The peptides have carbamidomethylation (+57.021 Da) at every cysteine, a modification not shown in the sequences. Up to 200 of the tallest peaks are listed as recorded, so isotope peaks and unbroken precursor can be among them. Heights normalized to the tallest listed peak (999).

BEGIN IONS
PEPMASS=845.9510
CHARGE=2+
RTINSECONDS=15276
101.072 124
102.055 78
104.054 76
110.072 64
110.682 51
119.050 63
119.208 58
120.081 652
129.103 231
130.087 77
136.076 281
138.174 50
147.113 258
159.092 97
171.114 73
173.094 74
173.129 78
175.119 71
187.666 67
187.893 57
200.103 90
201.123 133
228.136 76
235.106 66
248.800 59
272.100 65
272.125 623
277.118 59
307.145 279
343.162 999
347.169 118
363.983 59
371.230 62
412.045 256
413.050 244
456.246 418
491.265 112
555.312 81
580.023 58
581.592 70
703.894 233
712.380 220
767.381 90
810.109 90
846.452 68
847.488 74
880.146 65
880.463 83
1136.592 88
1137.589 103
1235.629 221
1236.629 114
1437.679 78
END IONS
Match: (+43.01)-DIALVQQLFEALCK
Estimated confidence: 99%
Modified residues: carbamylation on the N-terminus | Formula: C75H123N19O23S | Calculated mass: 1689.8760 Da | Error: +6.8 ppm | Source protein: Proteasome adapter and scaffold protein ECM29 (ECPAS, Q5VYK3) | Taxon: Homo sapiens | Measured neutral mass: 1689.887 Da
Fragment annotation:
m/z 147.113: y1
m/z 307.145: y2
m/z 491.265: y4
m/z 767.381: y6
m/z 880.463: y7
m/z 1136.592: y9
m/z 272.125: b2
m/z 343.162: b3
m/z 456.246: b4
m/z 555.312: b5
m/z 129.103: y1-H2O
m/z 130.087: y1-NH3
m/z 228.136: int VQ
m/z 277.118: int FE
m/z 101.072: immonium Q
m/z 102.055: immonium E
m/z 120.081: immonium F
m/z 1137.589: y9 isotope

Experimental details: The biological source of the sample is Homo sapiens. Sample details: material: cell line; strain: IGROV1. Digestion of the proteins employed trypsin. Fragmentation type: HCD.